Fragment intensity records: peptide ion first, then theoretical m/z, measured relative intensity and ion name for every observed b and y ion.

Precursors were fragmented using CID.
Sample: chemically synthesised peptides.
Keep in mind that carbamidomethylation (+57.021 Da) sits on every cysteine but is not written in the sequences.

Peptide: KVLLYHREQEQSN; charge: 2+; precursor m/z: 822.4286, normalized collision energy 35
341.2547|6% b3
348.1514|3% y3
454.3388|11% b4
477.1940|2% y4
514.2312|1% y8 2+
584.3353|9% b9 2+
595.7629|4% y9 2+
605.2526|4% y5
617.4021|25% b5
648.8566|27% b10 2+
652.3049|6% y10 2+
708.8469|45% y11 2+
712.8859|81% b11 2+
734.2952|6% y6
754.4610|32% b6
756.4019|100% b12 2+
758.3812|38% y12 2+
890.3962|40% y7
910.5621|15% b7
1027.4552|66% y8
1039.6047|21% b8
1167.6633|24% b9
1190.5184|59% y9
1296.7059|23% b10
1303.6025|20% y10
1416.6866|10% y11
1424.7645|1% b11
1511.7965|1% b12
1515.7550|2% y12

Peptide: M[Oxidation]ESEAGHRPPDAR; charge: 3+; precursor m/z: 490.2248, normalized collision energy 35
175.1190|3% y1
229.6215|4% y4 2+
246.1561|100% y2
277.0853|9% b2
278.1479|2% y5 2+
356.1985|4% y6 2+
361.1830|1% y3
364.1173|3% b3
379.6423|1% b7 2+
424.7279|4% y7 2+
457.6929|14% b8 2+
493.1599|1% b4
553.2785|9% y10 2+
555.2885|6% y5
564.1970|1% b5
596.7945|77% y11 2+
612.2591|83% b11 2+
621.2184|1% b6
647.7776|1% b12 2+
661.3158|12% y12 2+
758.2774|2% b7
914.3785|2% b8

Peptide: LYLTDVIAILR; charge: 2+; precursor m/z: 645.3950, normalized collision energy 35
277.1547|43% b2
288.2030|33% y2
293.2078|2% y5 2+
390.2387|21% b3
400.2554|8% y7 2+
401.2871|37% y3
472.3242|72% y4
491.2864|29% b4
507.3213|29% y9 2+
585.4083|80% y5
606.3134|48% b5
684.4767|69% y6
705.3818|27% b6
799.5036|68% y7
818.4658|32% b7
889.5029|28% b8
900.5513|79% y8
1002.5870|33% b9
1013.6354|100% y9
1115.6710|13% b10
1176.6987|4% y10

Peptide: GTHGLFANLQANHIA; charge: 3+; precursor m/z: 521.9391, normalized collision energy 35
159.0764|1% b2
177.0820|3% b4 2+
203.1390|8% y2
263.1426|3% y5 2+
296.1353|2% b3
307.1583|2% b6 2+
327.1719|16% y6 2+
340.1979|13% y3
353.1568|3% b4
383.7140|34% y7 2+
399.6983|13% b8 2+
440.7354|15% y8 2+
454.2408|63% y4
456.2403|100% b9 2+
466.2408|17% b5
525.2780|5% y5
549.7881|3% y10 2+
555.7881|19% b11 2+
606.3302|5% y11 2+
612.8096|10% b12 2+
613.3093|10% b6
653.3365|69% y6
681.3391|47% b13 2+
684.3464|14% b7
703.3704|10% y13 2+
737.8811|84% b14 2+
766.4206|9% y7
798.3893|30% b8
880.4636|2% y8
911.4734|11% b9
951.5007|1% y9
1039.5320|1% b10
1098.5691|1% y10
1224.6119|1% b12

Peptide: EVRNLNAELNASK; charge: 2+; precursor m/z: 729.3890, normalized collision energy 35
229.1183|1% b2
234.1448|5% y2
305.1819|6% y3
385.2194|4% b3
399.2169|1% b7 2+
419.2249|8% y4
423.7194|1% y8 2+
463.7382|4% b8 2+
480.2614|1% y9 2+
499.2623|2% b4
520.2802|2% b9 2+
532.3090|15% y5
537.2829|1% y10 2+
577.3016|3% b10 2+
612.3464|16% b5
612.8202|16% b11 2+
615.3335|4% y11 2+
656.3362|5% b12 2+
661.3515|4% y6
664.8677|100% y12 2+
726.3893|1% b6
732.3887|1% y7
797.4265|12% b7
846.4316|6% y8
926.4690|31% b8
959.5156|2% y9
1039.5531|20% b9
1073.5586|6% y10
1153.5961|14% b10
1224.6332|19% b11
1229.6597|1% y11
1311.6652|13% b12
1328.7281|1% y12

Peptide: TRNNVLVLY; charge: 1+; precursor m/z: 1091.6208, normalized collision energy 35
372.1990|5% b3
394.2336|1% y3
486.2419|12% b4
507.3177|5% y4
585.3104|11% b5
606.3861|2% y5
698.3944|22% b6
720.4291|4% y6
797.4628|54% b7
834.4720|1% y7
910.5469|100% b8
990.5731|14% y8

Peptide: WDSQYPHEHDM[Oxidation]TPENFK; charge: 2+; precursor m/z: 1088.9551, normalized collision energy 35
389.1456|2% b3
408.2242|6% y3
499.2184|2% y8 2+
517.2042|2% b4
522.2145|1% b8 2+
537.2667|1% y4
590.7440|1% b9 2+
632.2692|1% y10 2+
634.3195|28% y5
648.2574|1% b10 2+
680.2675|11% b5
700.7986|5% y11 2+
735.3672|8% y6
749.3250|11% y12 2+
772.2990|1% b12 2+
777.3203|1% b6
830.8566|7% y13 2+
882.4026|28% y7
885.3467|2% b14 2+
894.8859|1% y14 2+
914.3792|6% b7
938.4020|100% y15 2+
942.3681|12% b15 2+
995.9154|4% y16 2+
997.4295|12% y8
1015.9023|16% b16 2+
1043.4218|18% b8
1134.4884|18% y9
1180.4806|9% b9
1263.5310|7% y10
1295.5076|32% b10
1400.5900|5% y11
1442.5430|6% b11
1497.6427|50% y12
1543.5907|12% b12
1640.6434|1% b13
1660.7061|3% y13
1769.6860|5% b14
1788.7646|1% y14
1883.7290|2% b15

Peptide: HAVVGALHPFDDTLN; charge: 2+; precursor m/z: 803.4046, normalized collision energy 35
246.1448|1% y2
308.1717|7% b3
347.1925|1% y3
393.2245|1% b8 2+
407.2401|8% b4
462.2195|1% y4
464.2616|3% b5
515.2851|2% b10 2+
535.2987|5% b6
536.2589|2% y9 2+
571.7775|1% y10 2+
572.7985|5% b11 2+
577.2464|2% y5
600.2882|1% y11 2+
630.3120|14% b12 2+
648.3828|19% b7
680.8359|36% b13 2+
699.3566|1% y13 2+
724.3148|6% y6
734.8752|1% y14 2+
737.3779|100% b14 2+
785.4417|53% b8
821.3676|36% y7
882.4944|1% b9
958.4265|11% y8
1029.5629|4% b10
1071.5105|5% y9
1142.5476|3% y10
1144.5898|7% b11
1199.5691|16% y11
1259.6167|5% b12
1298.6376|15% y12
1360.6644|2% b13
1397.7059|15% y13
1468.7430|3% y14
1473.7485|1% b14

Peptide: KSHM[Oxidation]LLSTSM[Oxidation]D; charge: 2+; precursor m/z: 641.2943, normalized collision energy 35
216.1343|2% b2
281.0802|17% y2
307.1600|1% b5 2+
353.1932|5% b3
368.1122|13% y3
407.2180|6% b7 2+
469.1599|9% y4
500.2286|9% b4
501.2579|15% b9 2+
533.7308|17% y9 2+
556.1919|39% y5
574.7756|100% b10 2+
577.2468|20% y10 2+
613.3126|38% b5
669.2760|12% y6
726.3967|59% b6
782.3600|10% y7
813.4287|20% b7
914.4764|17% b8
929.3954|6% y8
1001.5084|24% b9
1066.4543|6% y9
1148.5438|1% b10
1153.4863|7% y10

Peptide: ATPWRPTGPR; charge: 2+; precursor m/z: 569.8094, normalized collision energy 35
173.0921|3% b2
175.1190|8% y1
264.1505|1% y5 2+
270.1448|3% b3
272.1717|3% y2
306.6663|1% b5 2+
329.1932|5% y3
342.2010|3% y6 2+
355.1927|2% b6 2+
405.7165|4% b7 2+
430.2408|3% y4
434.2272|1% b8 2+
435.2407|2% y7 2+
456.2242|8% b4
482.7536|5% b9 2+
483.7670|100% y8 2+
527.2936|73% y5
534.2909|19% y9 2+
612.3253|19% b5
683.3947|3% y6
709.3780|2% b6
810.4257|10% b7
867.4471|4% b8
869.4741|2% y7
964.4999|14% b9
966.5268|6% y8

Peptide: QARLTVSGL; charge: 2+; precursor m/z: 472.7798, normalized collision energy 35
132.1019|1% y1
189.1234|36% y2
200.1030|2% b2
235.1477|1% b4 2+
276.1554|82% y3
285.6715|1% b5 2+
356.2041|10% b3
373.2320|2% y7 2+
375.2238|21% y4
378.7218|36% b7 2+
407.2325|49% b8 2+
408.7505|1% y8 2+
570.3358|23% b5
589.3555|5% y6
669.4042|100% b6
745.4567|9% y7
756.4363|50% b7
813.4577|23% b8
816.4938|1% y8

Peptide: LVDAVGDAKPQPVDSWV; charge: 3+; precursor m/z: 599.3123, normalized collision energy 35
213.1598|22% b2
304.1656|1% y2
328.1867|9% b3
391.1976|1% y3
399.2238|28% b4
435.2400|8% b9 2+
483.7664|4% b10 2+
498.2922|63% b5
506.2245|4% y4
528.2797|5% y9 2+
555.3137|18% b6
563.7982|16% y10 2+
605.2930|1% y5
621.3117|7% y11 2+
645.8563|9% b13 2+
649.8224|70% y12 2+
670.3406|8% b7
699.3566|21% y13 2+
702.3457|8% y6
703.3698|9% b14 2+
734.8752|12% y14 2+
741.3777|9% b8
746.8857|1% b15 2+
792.3887|83% y15 2+
839.9254|100% b16 2+
841.9229|8% y16 2+
869.4727|11% b9
927.4570|5% y8
966.5255|6% b10
1055.5520|1% y9
1094.5841|4% b11
1126.5891|1% y10
1191.6368|1% b12
1241.6161|1% y11
1290.7052|2% b13
1298.6376|1% y12
1405.7322|1% b14

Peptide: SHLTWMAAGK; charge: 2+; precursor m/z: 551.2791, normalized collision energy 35
204.1343|4% y2
225.0982|52% b2
275.1714|4% y3
313.1583|1% b5 2+
338.1823|35% b3
346.2085|5% y4
378.6785|1% b6 2+
382.6916|1% y7 2+
414.1971|1% b7 2+
439.2299|9% b4
439.2336|9% y8 2+
449.7156|2% b8 2+
477.2490|8% y5
478.2263|2% b9 2+
507.7631|17% y9 2+
625.3093|3% b5
663.3283|17% y6
756.3497|5% b6
764.3760|69% y7
827.3868|5% b7
877.4600|100% y8
898.4240|14% b8
955.4454|4% b9